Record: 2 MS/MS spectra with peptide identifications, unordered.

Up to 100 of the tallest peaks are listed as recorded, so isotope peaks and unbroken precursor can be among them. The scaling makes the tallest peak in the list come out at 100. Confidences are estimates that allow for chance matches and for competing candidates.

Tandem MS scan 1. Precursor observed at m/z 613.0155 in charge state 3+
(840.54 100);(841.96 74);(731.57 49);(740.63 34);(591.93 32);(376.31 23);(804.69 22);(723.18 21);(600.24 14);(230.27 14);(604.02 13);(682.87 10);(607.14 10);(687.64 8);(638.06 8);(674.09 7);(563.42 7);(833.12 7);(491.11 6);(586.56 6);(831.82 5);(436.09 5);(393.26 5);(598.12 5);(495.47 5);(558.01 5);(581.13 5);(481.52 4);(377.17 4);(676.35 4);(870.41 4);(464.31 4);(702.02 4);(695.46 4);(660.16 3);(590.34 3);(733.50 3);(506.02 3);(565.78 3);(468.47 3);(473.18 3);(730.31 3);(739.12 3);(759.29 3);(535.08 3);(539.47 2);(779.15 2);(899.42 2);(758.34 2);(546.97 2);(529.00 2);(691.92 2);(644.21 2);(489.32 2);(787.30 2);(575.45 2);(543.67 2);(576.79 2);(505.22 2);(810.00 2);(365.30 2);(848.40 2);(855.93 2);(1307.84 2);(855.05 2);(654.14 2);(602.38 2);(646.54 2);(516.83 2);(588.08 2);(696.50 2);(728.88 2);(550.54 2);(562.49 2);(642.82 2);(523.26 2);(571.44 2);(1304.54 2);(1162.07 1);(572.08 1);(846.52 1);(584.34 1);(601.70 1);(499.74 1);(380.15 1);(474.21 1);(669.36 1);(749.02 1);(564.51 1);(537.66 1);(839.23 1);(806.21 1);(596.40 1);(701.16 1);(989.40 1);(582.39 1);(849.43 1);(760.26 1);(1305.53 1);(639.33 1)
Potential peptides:
1. (tmt)-YAVLYQPLFDK(tmt) + a sodium ion in place of a proton (+21.982 Da) (site open) (0.90)
Peaks accounted for:
- 731.57: b10++
- 376.31: y1
- 723.18: y10++
- 607.14: precursor-H2O+++
- 687.64: y9++
- 638.06: y8++
- 563.42: b3
- 393.26: b1
- 377.17: y1 isotope
- 676.35: b4
- 870.41: y5
- 464.31: b2
- 564.51: b3 isotope

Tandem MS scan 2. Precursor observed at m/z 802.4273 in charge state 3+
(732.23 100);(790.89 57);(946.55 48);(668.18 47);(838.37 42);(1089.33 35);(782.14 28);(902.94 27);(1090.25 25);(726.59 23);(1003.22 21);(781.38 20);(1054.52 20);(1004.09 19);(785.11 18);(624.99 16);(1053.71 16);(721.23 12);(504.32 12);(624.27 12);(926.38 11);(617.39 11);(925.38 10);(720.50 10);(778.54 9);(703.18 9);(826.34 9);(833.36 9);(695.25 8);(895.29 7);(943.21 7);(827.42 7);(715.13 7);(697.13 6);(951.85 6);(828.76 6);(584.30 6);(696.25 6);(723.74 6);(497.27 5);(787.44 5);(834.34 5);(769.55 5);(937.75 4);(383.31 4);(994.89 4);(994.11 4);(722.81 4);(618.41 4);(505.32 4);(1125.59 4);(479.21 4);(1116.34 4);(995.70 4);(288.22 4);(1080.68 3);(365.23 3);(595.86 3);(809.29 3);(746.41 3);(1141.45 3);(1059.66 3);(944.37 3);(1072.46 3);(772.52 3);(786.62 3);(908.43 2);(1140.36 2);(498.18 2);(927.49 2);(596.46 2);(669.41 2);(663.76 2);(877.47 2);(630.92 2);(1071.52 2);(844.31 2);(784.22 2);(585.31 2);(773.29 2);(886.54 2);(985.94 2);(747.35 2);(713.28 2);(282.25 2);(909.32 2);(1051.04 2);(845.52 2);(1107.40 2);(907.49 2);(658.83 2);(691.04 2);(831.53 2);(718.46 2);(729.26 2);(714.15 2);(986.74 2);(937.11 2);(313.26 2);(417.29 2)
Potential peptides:
1. EVATNSELVQSGK(tmt)SEISELR (0.99)
Mods: a TMT 6/10/11-plex tag on K13; Formula: C98[13C]4H174N27[15N]O38; Bonds covered: 14 of 19; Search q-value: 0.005
Peaks accounted for:
- 732.23: y11++
- 668.18: y10++
- 838.37: y13++
- 1089.33: y18++
- 902.94: y14++
- 726.59: y18+++
- 1003.22: y16++
- 781.38: y12++
- 1054.52: b10-NH3
- 1053.71: y17++
- 504.32: y4
- 624.27: y9++
- 926.38: b9-NH3
- 617.39: y5
- 925.38: b9-H2O
- 826.34: b8-H2O
- 833.36: y7
- 584.30: b6-H2O
- 497.27: b5-H2O
- 834.34: y7 isotope
- 618.41: y5 isotope
- 505.32: y4 isotope
- 288.22: y2
- 746.41: y6
- 1059.66: b18++
- 927.49: b9-NH3 isotope
- 1071.52: b10
- 844.31: b8
- 747.35: y6 isotope

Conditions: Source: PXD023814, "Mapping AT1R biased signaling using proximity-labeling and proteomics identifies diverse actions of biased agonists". Organism(s): Homo sapiens. The study maps proteins near the angiotensin II type 1 receptor (AT1R) after stimulation with six ligands of different bias (full agonist, partial agonist, G protein-biased and beta-arrestin-biased agonists) at 90 s, 10 min and 60 min, using APEX peroxidase proximity labeling in receptor-overexpressing cells. Biotinylated proteins were enriched and quantified by multiplexed TMT proteomics, with four independent experiments per time point. Sample conditions: material: cells (streptavidin-enriched proximity-labeled proteins); genotype: doxycycline-inducible AT1R-APEX overexpression; extract: biotin-streptavidin enrichment; method: TMT multiplexed labeling, Orbitrap. Digestion protease: trypsin. Ions fragmented via CID. Fragment masses are of low resolution, good to about 0.5 m/z.